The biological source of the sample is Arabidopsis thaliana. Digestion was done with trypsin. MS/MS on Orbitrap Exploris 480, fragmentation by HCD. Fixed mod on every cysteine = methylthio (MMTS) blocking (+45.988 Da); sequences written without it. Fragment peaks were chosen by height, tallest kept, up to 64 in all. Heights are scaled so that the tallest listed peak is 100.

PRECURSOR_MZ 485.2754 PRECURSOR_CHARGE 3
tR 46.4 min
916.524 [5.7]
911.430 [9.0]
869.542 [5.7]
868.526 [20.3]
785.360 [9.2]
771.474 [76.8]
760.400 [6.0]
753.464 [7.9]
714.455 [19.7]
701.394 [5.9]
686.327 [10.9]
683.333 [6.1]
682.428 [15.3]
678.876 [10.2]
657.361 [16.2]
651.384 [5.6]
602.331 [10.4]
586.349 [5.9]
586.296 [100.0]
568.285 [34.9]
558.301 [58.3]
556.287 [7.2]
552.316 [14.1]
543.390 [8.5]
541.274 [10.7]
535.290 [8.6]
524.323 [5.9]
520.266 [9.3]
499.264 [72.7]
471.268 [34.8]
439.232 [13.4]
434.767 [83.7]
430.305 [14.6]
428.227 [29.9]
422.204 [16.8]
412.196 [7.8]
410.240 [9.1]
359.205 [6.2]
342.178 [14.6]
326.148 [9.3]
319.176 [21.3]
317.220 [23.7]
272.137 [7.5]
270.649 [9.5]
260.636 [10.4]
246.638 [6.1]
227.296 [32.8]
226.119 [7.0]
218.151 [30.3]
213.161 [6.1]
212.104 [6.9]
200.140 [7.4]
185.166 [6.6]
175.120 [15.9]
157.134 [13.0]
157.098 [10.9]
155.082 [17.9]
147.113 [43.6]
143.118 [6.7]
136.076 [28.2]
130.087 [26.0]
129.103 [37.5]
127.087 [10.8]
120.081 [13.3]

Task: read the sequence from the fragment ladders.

The neutral mass of the precursor (m/z 485.2754, 3+) is 1452.804 Da.

y-ion series, C-terminus onward, starting at 19.018 (water plus a proton):
y1 147.113: +128.095 = K
y2 218.151: +71.038 = A
y3 317.220: +99.069 = V
y4 430.305: +113.085 = L/I
y5 543.390: +113.085 = L/I
y7 714.455: +171.065 = maybe G + N; order not shown
y8 771.474: +57.019 = G
y9 868.526: +97.052 = P
Whole peptide (MH+) minus the last y ion: 585.29 = an unread stretch

Reading the b ions from the N-terminus, with a proton (1.007) as the start:
b2 272.137: +271.130 = maybe D + R; order not shown
b ion 428.227: +156.090 = maybe R, or G + V; order not shown
b ion 499.264: +71.037 = A
b ion 586.296: +87.032 = S
b ion 911.430: +325.134 = an unread stretch

Together the steps give (271.130 Da)(156.090 Da)ASPG(171.065 Da)LLVAK, with each open stretch written as its mass. Each L may be isoleucine.

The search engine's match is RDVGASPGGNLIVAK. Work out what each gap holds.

Gap 271.130 -> RD (271.128)
Gap 156.090 -> VG (156.090)
Gap 171.065 -> GN (171.064)
Total: 1452.805 Da calculated, 1452.804 Da from the precursor.

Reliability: 0.99
Identified fragments: PG-CO internal = 127.087 | y1-H2O = 129.103 | y1-NH3 = 130.087 | y1 = 147.113 | PG internal = 155.082 | VG internal = 157.098 | IV-CO internal = 185.166 | y2-H2O = 200.140 | PGG internal = 212.104 | IV internal = 213.161 | y2 = 218.151 | b2 = 272.137 | y3 = 317.220 | PGGN internal = 326.148 | b7++ = 342.178 | b4 = 428.227 | y4 = 430.305 | y9++ = 434.767 | PGGNL internal = 439.232 | a5 = 471.268 | b5 = 499.264 | y5 = 543.390 | PGGNLI internal = 552.316 | a6 = 558.301 | b6-H2O = 568.285 | b6 = 586.296 | y7 = 714.455 | y8 = 771.474 | y9 = 868.526 | b10 = 911.430